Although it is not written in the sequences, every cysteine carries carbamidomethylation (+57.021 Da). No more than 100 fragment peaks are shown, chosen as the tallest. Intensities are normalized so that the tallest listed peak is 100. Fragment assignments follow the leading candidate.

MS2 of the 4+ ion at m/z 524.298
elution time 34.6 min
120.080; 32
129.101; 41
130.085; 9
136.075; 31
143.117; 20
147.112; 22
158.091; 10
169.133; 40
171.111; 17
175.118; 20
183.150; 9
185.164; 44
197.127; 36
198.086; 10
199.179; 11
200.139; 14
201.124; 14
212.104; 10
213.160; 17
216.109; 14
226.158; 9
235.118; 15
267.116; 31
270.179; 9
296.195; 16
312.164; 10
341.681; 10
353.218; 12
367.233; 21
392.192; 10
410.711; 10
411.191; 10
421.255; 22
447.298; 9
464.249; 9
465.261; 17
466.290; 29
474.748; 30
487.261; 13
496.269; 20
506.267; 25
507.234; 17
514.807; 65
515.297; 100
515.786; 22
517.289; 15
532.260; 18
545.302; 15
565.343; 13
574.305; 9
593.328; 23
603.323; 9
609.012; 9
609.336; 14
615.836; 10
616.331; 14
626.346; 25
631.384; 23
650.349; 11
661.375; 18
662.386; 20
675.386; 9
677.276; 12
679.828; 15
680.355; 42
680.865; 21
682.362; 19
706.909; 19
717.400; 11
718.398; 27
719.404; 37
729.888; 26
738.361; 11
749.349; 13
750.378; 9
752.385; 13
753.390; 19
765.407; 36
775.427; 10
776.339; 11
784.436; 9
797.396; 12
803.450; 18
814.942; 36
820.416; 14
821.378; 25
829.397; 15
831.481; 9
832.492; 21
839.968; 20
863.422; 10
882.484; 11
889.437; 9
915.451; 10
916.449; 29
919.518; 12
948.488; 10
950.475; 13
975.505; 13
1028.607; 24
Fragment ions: 147.112 y1, 447.298 y4, 803.450 y7, 1028.607 y9, 514.807 y9++, 615.836 y11++, 680.355 y12++, 729.888 y13++, 765.407 y14++, 814.942 y15++, 609.012 y17+++, 270.179 b3, 367.233 b4, 130.085 y1-NH3, 129.101 a2, 296.195 int(PVV)
ID: VGIPVVAVESDPKQLDTAKK
Match probability: 90%
Elemental formula: C93H160N24O30
Monoisotopic mass: 2093.1732 Da
Cleavages seen: 11 of 19
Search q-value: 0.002
Taxon: Mus musculus
Neutral mass: 2093.163 Da

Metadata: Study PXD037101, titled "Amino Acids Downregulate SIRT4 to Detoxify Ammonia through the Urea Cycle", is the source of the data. The origin of the sample is Mus musculus. The protease here was trypsin. Acquired on Orbitrap Fusion Lumos with HCD.